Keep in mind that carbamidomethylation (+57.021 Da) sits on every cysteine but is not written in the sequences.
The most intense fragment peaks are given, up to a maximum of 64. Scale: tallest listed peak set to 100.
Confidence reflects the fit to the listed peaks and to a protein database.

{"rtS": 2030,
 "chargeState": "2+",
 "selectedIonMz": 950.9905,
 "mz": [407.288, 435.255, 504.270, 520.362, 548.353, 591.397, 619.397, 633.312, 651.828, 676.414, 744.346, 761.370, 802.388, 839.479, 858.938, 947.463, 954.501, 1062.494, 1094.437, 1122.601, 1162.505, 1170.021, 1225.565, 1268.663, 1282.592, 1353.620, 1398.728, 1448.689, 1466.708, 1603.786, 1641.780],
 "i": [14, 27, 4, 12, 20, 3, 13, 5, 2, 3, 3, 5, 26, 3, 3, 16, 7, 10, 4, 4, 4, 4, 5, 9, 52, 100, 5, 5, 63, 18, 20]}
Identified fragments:
1353.620	y12
1466.708	y13
1282.592	y11
802.388	y14++
1641.780	b15
548.353	b5
1603.786	y14
947.463	y8
619.397	b6
520.362	a5
1062.494	y9
1268.663	b12
954.501	b9
1448.689	y13-H2O
633.312	y5
761.370	y6
1225.565	y10
1122.601	b11-H2O
504.270	y4
676.414	b7
858.938	y15++
744.346	y6-NH3
839.479	b8
591.397	a6
Proposed peptide: ALLHLAGYDSVQEEDLK - 99%
Modified residues: none
Molecular formula: C84H133N21O29
Matched intensity: 87%
Bonds covered: 12 of 16
Protein match: Transketolase-1, chloroplastic (TKL-1, Q8RWV0)
Residues: 150-166
Precursor neutral mass: 1899.966 Da
Cleavage: one end was not made by the enzyme

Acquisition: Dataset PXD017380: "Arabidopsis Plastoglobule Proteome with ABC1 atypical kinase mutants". Sample: Arabidopsis thaliana. Recorded for this sample: strain: Col-0; time: 2.5 weeks growth; medium: soil, 16 hour photoperiod. Digestion enzyme: trypsin. What were the spectra measured on? Q Exactive.